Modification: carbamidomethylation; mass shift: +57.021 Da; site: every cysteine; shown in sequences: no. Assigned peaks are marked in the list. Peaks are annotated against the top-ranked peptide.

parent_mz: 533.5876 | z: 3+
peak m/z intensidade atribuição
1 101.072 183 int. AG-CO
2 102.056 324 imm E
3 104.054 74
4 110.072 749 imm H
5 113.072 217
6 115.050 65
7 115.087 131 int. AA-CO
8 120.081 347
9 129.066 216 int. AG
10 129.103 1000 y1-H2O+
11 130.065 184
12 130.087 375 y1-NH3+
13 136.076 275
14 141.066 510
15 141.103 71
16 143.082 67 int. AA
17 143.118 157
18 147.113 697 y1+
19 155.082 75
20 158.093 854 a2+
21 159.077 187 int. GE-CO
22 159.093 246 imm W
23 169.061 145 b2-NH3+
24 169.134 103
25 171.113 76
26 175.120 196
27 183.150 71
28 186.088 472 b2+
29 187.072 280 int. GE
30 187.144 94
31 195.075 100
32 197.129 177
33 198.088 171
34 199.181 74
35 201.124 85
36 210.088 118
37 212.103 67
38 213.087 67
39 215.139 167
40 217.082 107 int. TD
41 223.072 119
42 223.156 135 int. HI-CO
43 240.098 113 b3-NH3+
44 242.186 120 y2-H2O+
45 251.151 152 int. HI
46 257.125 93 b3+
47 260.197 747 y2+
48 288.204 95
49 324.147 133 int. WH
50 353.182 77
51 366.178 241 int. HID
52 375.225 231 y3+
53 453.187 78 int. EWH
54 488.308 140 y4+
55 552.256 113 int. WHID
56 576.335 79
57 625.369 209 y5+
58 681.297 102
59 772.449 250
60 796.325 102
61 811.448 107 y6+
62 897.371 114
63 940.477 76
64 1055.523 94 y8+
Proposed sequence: NAAGETDEWHIDLK
Certainty: confident
Error: +2.3 ppm; Share of listed intensity explained: 66%; Protein's organism: Neurospora crassa; Measured neutral mass: 1597.741 Da; Residues whose order the peaks leave open: N1-A2, G4-T6, D7-E8

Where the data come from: Species sampled: Neurospora crassa. Conditions of this sample: strain: FGSC 2489; genotype: wild type; medium: Vogel's salts, pre-grown on 2% sucrose; treatment: D-galacturonic acid + L-rhamnose; dose: 1 mM each; time: 2 minute. The protease here was trypsin. Instrument for these spectra: Q Exactive.